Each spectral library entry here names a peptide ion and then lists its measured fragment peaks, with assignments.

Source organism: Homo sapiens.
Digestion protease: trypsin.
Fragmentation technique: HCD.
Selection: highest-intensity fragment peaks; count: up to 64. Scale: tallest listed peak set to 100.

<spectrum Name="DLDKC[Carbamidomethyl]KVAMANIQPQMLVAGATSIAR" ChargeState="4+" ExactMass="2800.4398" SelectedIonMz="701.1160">
<m_z>101.072 102.056 104.054 110.072 115.087 120.081 129.066 129.103 130.065 130.086 133.043 136.076 143.118 147.113 155.082 157.133 159.091 169.097 171.113 173.129 175.088 175.119 183.148 185.129 185.165 187.144 197.129 198.124 199.181 200.140 201.124 209.091 211.144 215.139 217.136 226.119 228.135 229.119 233.165 242.149 244.130 337.151 355.070 357.160 446.270 501.251 547.317 618.352 623.799 675.380 680.338 719.363 735.861 736.361 744.371 746.416 845.483 848.404 856.914 922.443 958.564 1089.600 1090.603 1487.713</m_z>
<h>30 21 27 29 40 97 10 96 16 15 6 42 15 22 6 10 12 11 6 11 10 52 9 6 13 13 6 10 16 20 41 6 10 11 10 82 14 14 18 14 6 6 14 18 13 11 25 14 20 99 16 6 6 14 31 100 43 6 12 11 9 6 6 10</h>
<ion>"imm. Q" "" "imm. M" "" "" "" "" "" "" "" "imm. C(cam)" "" "" "" "" "" "" "" "" "" "" "y1" "" "" "" "" "" "" "" "" "a2" "" "" "" "" "" "internal-VAG" "b2" "" "" "" "" "" "internal-PQM" "y4" "" "y5" "y6" "b11^2" "y7" "b12^2" "" "b13-NH3^2" "" "b13^2" "y8" "y9" "b15-NH3^2" "b15^2" "b16^2" "y10" "y11" "y11+i" "b13"</ion>
</spectrum>
ID confidence: very high, 99%

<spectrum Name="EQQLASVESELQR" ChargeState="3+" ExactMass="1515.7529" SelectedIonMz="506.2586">
<m_z>101.072 102.056 110.072 120.081 127.087 129.066 129.102 130.065 130.087 136.076 141.102 147.113 158.093 159.092 159.113 175.090 175.120 177.102 187.107 189.086 195.089 197.129 199.071 199.181 201.123 210.025 215.139 217.082 227.176 229.118 240.098 242.150 257.124 258.107 274.187 286.150 303.178 308.172 318.145 335.192 351.130 353.181 368.156 382.209 386.167 407.239 416.262 441.718 481.241 499.251 500.286 545.302 615.304 632.336 636.356 639.311 651.313 657.321 679.306 706.351 743.370 744.361 761.380 783.429</m_z>
<h>19 35 24 48 24 20 35 18 12 28 11 22 14 31 16 10 61 10 12 10 14 16 12 51 18 27 9 14 9 14 38 17 9 9 10 15 20 13 8 13 9 10 70 9 17 10 55 9 20 9 14 20 17 100 9 10 11 9 9 11 39 14 67 37</h>
<ion>"imm. Q" "a1" "" "" "" "" "" "" "" "" "" "" "y1-NH3" "" "internal-SV-CO" "" "y1" "" "internal-SV" "internal-ES-CO" "" "" "internal-ES-H2O" "" "internal-VE-CO" "" "" "internal-ES" "" "internal-VE" "b2-H2O" "internal-QL" "internal-QQ" "b2" "" "y2-NH3" "y2" "" "" "" "" "" "b3-H2O" "" "b3" "" "y3" "" "b4-H2O" "b4" "" "y4" "y5-NH3" "y5" "" "b6-H2O" "" "b6" "" "" "y6-H2O" "" "y6" ""</ion>
</spectrum>
ID confidence: very high, 99%